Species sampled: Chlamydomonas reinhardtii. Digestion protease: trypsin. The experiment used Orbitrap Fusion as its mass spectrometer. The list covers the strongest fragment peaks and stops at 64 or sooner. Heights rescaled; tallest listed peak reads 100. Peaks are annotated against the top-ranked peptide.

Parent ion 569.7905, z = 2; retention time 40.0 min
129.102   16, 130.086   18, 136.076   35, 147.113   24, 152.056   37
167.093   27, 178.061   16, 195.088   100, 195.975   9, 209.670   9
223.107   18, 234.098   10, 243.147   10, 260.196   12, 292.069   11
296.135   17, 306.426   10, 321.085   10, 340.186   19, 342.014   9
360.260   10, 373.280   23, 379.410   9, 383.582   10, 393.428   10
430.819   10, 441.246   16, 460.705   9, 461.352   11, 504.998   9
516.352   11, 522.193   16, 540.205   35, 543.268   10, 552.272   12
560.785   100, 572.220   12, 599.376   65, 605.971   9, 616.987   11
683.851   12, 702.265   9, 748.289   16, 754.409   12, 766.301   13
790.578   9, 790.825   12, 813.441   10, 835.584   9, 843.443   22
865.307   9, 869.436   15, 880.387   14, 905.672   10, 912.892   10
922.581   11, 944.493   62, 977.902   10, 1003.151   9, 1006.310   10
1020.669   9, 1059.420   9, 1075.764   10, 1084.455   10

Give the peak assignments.
147.113 y1 +K
260.196 y2 +L
373.280 y3 +L
599.376 y5 +PE
843.443 y7 +ED
944.493 y8 +T
195.088 b2 +GH
296.135 b3 +T
540.205 b5 +ED
766.301 b7 +PE
129.102 y1-18
130.086 y1-17
522.193 b5-18
748.289 b7-18
167.093 a2
560.785 p-18^2
340.186 internal-PEL

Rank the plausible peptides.
GHTEDPELLK, probability 99%